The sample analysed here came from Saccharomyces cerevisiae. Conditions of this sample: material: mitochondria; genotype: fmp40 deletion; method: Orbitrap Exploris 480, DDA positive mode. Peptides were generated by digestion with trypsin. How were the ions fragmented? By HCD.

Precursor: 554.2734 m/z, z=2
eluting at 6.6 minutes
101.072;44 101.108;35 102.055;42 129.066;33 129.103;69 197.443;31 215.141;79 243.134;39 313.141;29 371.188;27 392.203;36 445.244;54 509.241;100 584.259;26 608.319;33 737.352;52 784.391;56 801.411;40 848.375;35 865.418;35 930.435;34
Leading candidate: IEQEVTNM(ox)K
Match probability: 99%
Modifications: oxidation on M8
Elemental formula: C45H78N12O18S
Calculated monoisotopic mass: 1106.5278 Da
Share of listed intensity explained: 74%
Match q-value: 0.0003
Protein: Protein FMP32, mitochondrial (FMP32, P43557)
Protein positions: 166-174
Organism: Saccharomyces cerevisiae
Marked peaks:
* 101.072 = imm. Q
* 101.108 = imm. K
* 102.055 = imm. E
* 129.103 = y1-H2O
* 215.141 = a2
* 243.134 = b2
* 371.188 = b3
* 445.244 = y4-CH4SO
* 509.241 = y4
* 608.319 = y5
* 737.352 = y6
* 801.411 = y7-CH4SO
* 848.375 = y7-NH3
* 865.418 = y7